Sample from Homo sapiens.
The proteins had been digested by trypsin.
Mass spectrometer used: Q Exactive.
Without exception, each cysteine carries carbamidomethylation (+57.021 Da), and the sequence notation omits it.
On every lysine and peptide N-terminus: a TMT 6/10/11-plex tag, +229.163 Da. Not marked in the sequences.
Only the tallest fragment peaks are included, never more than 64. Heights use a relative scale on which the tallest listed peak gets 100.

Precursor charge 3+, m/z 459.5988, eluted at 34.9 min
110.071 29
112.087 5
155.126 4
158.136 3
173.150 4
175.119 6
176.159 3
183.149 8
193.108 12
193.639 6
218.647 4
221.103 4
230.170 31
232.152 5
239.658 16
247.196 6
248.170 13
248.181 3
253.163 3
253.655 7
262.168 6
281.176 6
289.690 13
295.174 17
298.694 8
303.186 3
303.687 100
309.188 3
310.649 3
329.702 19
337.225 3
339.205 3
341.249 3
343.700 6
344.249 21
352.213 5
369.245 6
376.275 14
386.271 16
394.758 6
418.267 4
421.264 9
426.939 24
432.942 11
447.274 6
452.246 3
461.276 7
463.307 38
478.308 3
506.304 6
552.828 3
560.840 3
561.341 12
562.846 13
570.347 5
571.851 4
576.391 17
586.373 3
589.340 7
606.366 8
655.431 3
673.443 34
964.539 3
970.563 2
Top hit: RHT[Phospho]PLSK [secure]
Elemental formula: C52[13C]8H104N15[15N]2O17P
Monoisotopic mass: 1375.7743 Da
Share of listed intensity explained: 55%
Cleavages seen: 6 of 6
Stretches of unproven order: none
Explained peaks:
| m/z | ion |
|---|---|
| 110.071 | Imm-H |
| 112.087 | Imm-R-NH3 |
| 193.639 | b1²⁺ |
| 230.170 | whole tag |
| 253.163 | b2-H2O²⁺ |
| 253.655 | b2-NH3²⁺ |
| 262.168 | b2²⁺ |
| 303.687 | b3-H3PO4²⁺ |
| 337.225 | y4²⁺ |
| 352.213 | b4-H3PO4²⁺ |
| 376.275 | y1 |
| 386.271 | b1 |
| 426.939 | precursor-H3PO4³⁺ |
| 447.274 | y6-H3PO4²⁺ |
| 463.307 | y2 |
| 506.304 | b2-NH3 |
| 576.391 | y3 |
| 606.366 | b3-H3PO4 |
| 655.431 | y4-H2O |
| 673.443 | y4 |